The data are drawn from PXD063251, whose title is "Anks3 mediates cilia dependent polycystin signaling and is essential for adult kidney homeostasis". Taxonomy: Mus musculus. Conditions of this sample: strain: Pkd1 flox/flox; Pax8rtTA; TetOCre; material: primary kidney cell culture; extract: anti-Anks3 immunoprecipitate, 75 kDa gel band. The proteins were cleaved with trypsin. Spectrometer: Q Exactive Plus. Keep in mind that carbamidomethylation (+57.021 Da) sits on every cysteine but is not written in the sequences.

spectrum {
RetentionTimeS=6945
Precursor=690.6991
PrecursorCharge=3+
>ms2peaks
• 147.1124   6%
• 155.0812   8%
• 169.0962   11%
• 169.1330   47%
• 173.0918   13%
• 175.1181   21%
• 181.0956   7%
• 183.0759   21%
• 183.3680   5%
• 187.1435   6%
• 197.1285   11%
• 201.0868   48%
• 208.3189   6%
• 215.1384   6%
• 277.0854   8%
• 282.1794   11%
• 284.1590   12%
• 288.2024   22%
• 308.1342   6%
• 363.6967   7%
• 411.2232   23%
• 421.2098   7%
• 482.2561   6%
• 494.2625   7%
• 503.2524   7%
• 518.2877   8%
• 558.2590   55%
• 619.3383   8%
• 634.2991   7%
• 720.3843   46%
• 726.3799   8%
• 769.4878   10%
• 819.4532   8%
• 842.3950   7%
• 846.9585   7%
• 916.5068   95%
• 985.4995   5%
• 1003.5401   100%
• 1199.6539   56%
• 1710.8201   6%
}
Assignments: internal PA 169.10, internal PV-CO 169.13, a2+ 173.09, y1+ 175.12, b2-H2O+ 183.08, internal PV 197.13, b2+ 201.09, internal EM[+15.9949] 277.09, internal ALP 282.18, internal PVS 284.16, y2+ 288.20, b4+ 411.22, b5+ 482.26, y4+ 518.29, internal PALEM[+15.9949] 558.26, y5+ 619.34, y6+ 720.38, y7+ 819.45, y8+ 916.51, y9+ 1003.54, y11+ 1199.65
Potential peptides: {"EALPALEM[+15.9949]PVSPVTTTEIR": "99%"}
PTMs: oxidation on M8; Theoretical neutral mass: 2069.0715 Da; Species: Mus musculus